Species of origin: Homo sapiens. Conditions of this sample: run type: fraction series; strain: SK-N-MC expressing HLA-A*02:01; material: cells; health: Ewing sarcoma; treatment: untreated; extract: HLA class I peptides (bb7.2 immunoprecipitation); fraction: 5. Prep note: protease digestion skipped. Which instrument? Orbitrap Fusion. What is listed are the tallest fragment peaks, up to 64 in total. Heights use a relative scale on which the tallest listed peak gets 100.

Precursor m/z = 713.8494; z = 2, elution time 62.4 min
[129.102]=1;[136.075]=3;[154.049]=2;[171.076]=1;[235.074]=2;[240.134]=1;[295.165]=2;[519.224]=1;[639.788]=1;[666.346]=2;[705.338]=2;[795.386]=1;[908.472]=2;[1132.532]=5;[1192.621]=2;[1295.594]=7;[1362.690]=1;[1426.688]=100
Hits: {"SM(ox)GNLLEKENYL": "confident"}
Calculated monoisotopic mass: 1425.6810 Da
Matched intensity: 96%
Bonds covered: 6 of 11
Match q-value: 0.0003
Order not fixed by the main ion series: S1-M2, G3-L5, K8-N10
Peak labels: 295.165 [y2 +YL], 666.346 [y5 +KEN], 795.386 [y6 +E], 908.472 [y7 +L], 1192.621 [y10 +GNL], 235.074 [b2 +SM(ox)], 519.224 [b5 +GNL], 1132.532 [b10], 1295.594 [b11 +Y], 171.076 [b2-CH4SO], 639.788 [b11-NH3++], 705.338 [p-NH3++], 1426.688 [p], 136.075 [Imm-Y]